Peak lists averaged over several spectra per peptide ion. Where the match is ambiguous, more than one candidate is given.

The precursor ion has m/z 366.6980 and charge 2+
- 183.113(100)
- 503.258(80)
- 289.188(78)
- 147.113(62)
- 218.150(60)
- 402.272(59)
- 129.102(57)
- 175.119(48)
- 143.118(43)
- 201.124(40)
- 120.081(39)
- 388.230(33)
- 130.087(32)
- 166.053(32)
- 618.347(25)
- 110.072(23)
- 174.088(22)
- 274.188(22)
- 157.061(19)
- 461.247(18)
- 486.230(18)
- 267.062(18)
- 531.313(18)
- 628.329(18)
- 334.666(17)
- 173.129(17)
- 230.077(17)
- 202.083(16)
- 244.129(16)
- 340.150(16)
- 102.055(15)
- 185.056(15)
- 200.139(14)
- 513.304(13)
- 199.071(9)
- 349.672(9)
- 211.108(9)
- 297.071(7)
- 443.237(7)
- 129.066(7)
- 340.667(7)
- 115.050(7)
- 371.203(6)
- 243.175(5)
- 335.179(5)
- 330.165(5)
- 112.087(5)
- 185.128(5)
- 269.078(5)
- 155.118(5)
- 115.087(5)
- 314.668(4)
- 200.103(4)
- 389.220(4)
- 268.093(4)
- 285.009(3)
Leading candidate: NSEIAAK
Conf.: possible, 60%
Other candidates: NSELAAK (possible, 40%)
The I/L forms fit the peaks equally well.
Peak assignments, taking the likeliest candidate: [(102.06, "immonium E"), (129.10, "y1-H2O"), (130.09, "y1-NH3"), (147.11, "y1"), (174.09, "a2"), (185.06, "b2-NH3"), (200.14, "y2-H2O"), (201.12, "y2-NH3"), (202.08, "b2"), (218.15, "y2"), (289.19, "y3"), (330.17, "int. SEI"), (402.27, "y4"), (513.30, "y5-H2O"), (531.31, "y5"), (618.35, "y6")]

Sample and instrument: Sample origin: Escherichia coli. Fragmentation by HCD.